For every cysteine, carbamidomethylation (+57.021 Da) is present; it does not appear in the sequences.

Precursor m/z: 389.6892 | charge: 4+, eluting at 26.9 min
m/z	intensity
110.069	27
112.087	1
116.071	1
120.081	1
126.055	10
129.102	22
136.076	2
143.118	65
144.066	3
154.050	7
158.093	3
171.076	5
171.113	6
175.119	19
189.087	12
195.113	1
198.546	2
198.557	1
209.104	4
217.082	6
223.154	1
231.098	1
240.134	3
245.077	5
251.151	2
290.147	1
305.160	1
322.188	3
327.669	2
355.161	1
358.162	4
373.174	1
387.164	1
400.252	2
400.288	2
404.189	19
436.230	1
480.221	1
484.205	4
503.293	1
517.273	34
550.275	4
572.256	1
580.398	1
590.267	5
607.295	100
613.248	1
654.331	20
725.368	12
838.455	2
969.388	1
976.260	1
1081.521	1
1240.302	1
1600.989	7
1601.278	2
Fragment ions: 175.119 (y1 +R); 290.147 (y2 +D); 404.189 (y3 +N); 517.273 (y4 +L); 654.331 (y5 +H); 327.669 (y5 2+); 725.368 (y6 +A); 838.455 (y7 +L); 217.082 (b2 +SE); 158.093 (y1-NH3); 387.164 (y3-NH3); 189.087 (a2); 322.188 (int LAH); 355.161 (int EKD-H2O); 358.162 (int DEL); 373.174 (int EKD); 436.230 (int AHLN); 480.221 (int HLND); 110.069 (Imm-H); 112.087 (Imm-R-NH3)
Candidate sequences:
* SEEKDELAHLNDR 0.99
Elemental formula: C63H102N20O26; Calculated monoisotopic mass: 1554.7274 Da; Precursor mass error: +0.2 ppm; Matched intensity: 38%; Bond coverage: 8 of 12; Protein match: LTD domain-containing protein (A0A5K4FFR4); Position in protein: 59-71; Organism: Schistosoma mansoni; Precursor neutral mass: 1554.728 Da

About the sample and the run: Sample origin: Schistosoma mansoni. Conditions of this sample: material: esophageal fragment; time: adult, 45 days after mouse infection. Proteolytic enzyme: trypsin.